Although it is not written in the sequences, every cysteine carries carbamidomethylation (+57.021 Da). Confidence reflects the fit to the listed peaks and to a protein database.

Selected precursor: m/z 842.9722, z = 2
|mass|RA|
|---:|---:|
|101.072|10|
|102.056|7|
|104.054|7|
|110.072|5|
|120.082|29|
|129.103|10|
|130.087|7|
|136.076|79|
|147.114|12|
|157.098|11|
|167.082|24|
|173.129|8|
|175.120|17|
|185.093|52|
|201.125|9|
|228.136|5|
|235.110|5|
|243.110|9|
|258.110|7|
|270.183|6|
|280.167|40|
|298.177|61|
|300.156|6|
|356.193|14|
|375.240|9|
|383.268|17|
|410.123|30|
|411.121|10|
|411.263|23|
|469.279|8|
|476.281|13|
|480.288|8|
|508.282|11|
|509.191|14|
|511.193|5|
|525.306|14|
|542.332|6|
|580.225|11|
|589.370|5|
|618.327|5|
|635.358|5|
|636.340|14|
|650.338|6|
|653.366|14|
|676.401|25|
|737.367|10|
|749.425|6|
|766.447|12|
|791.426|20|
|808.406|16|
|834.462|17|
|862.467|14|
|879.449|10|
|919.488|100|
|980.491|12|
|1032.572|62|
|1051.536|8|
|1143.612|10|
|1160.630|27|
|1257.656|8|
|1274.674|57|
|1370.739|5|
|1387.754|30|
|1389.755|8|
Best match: PSILNQLGADSLTSLR
How sure: secure
Precursor mass error: +8.5 ppm
Bonds covered: 13 of 15
From protein: Transcription factor BTF3 (BTF3, P20290)
Protein positions: 148-163
Neutral mass: 1683.930 Da
Order not fixed by the main ion series: P1-S2, S14-L15
Fragment ions:
101.072	Q immonium
157.098	a2
167.082	b2-H2O
173.129	internal SI-CO
175.120	y1
185.093	b2
201.125	internal SI
228.136	internal LN
243.110	internal NQ
270.183	a3
280.167	b3-H2O
298.177	b3
356.193	internal LNQ
375.240	y3
383.268	a4
411.263	b4
469.279	internal ILNQ
476.281	y4
508.282	b5-NH3
525.306	b5
589.370	y5
635.358	b6-H2O
636.340	b6-NH3
653.366	b6
676.401	y6
749.425	b7-NH3
766.447	b7
791.426	y7
834.462	p-NH3^2
862.467	y8
919.488	y9
1032.572	y10
1143.612	y11-NH3
1160.630	y11
1257.656	y12-NH3
1274.674	y12
1370.739	y13-NH3
1387.754	y13

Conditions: Species: Homo sapiens. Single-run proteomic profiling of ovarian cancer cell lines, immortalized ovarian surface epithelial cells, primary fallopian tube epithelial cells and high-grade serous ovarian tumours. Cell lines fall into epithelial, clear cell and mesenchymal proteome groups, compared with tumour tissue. Sample details: material: cell line; clinical group: cervical cancer; strain: ME180C13. Fragmentation = HCD.